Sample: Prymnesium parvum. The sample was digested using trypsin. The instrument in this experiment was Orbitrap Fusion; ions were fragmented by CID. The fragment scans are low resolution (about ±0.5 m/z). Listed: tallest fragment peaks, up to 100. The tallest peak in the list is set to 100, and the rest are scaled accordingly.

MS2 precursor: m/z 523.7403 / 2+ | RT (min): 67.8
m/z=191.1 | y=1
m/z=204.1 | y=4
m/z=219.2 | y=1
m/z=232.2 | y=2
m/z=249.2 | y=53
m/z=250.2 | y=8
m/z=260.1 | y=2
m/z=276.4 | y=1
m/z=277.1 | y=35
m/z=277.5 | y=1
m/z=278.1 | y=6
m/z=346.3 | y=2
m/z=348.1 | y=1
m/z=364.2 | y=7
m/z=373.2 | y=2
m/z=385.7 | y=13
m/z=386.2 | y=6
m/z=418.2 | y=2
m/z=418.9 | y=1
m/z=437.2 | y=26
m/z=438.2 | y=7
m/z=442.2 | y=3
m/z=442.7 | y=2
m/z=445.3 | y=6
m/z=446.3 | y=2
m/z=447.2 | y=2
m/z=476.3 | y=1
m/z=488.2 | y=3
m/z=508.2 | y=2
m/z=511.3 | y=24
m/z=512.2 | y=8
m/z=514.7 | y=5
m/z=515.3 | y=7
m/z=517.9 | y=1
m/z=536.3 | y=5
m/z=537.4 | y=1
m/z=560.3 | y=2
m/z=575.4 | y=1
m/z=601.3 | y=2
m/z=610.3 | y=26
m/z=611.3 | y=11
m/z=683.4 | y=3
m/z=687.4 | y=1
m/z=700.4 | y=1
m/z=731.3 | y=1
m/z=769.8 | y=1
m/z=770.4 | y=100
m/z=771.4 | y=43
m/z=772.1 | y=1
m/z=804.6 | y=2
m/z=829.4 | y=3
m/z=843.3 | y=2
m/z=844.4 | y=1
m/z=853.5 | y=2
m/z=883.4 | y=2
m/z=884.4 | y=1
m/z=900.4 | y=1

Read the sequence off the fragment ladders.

The precursor ion (m/z 523.7403, charge 2+) has a neutral mass of 1045.466 Da.

y series, C-terminal residue first, counted from water plus a proton (19.018):
y2 204.1: +185.1 = a gap consistent with A + N, or G + K/Q
y3 364.2: +160.1 = C(+57.02)
y4 511.3: +147.1 = F
y5 610.3: +99.0 = V
y6 770.4: +160.1 = C(+57.02)
y7 883.4: +113.0 = L/I
Difference between MH+ and the last y ion: 163.1 = Y

The b series is read from the N-terminus and starts from a proton (1.007):
b2 277.1: +276.1 = a gap consistent with E + F, or E + M(+15.99), or L/I + Y
b3 437.2: +160.1 = C(+57.02)
b4 536.3: +99.1 = V
b5 683.4: +147.1 = F
b6 843.3: +159.9 = C(+57.02)
From the last b ion to the whole peptide (MH+ - H2O): 185.2 = a gap consistent with A + N, or G + K/Q

Reading, N- to C-terminus: YLC(+57.02)VFC(+57.02)[gap 185.1] (unresolved stretches are given as masses). Any L could be I.

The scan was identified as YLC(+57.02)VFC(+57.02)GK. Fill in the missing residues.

The gap of 185.1 is GK, calculated 185.116.
The whole peptide comes to 1045.473 Da, against 1045.466 measured.

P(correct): 99%
Annotation: y2+ at 204.1 | y3+ at 364.2 | y4+ at 511.3 | y5+ at 610.3 | y6+ at 770.4 | y6++ at 385.7 | y7+ at 883.4 | y7++ at 442.2 | b2+ at 277.1 | b3+ at 437.2 | b4+ at 536.3 | b5+ at 683.4 | b6+ at 843.3 | a2+ at 249.2 | precursor-H2O++ at 514.7 | b3+ isotope at 438.2 | y4+ isotope at 512.2 | b4+ isotope at 537.4 | y5+ isotope at 611.3 | y6+ isotope at 771.4 | b6+ isotope at 844.4 | y7+ isotope at 884.4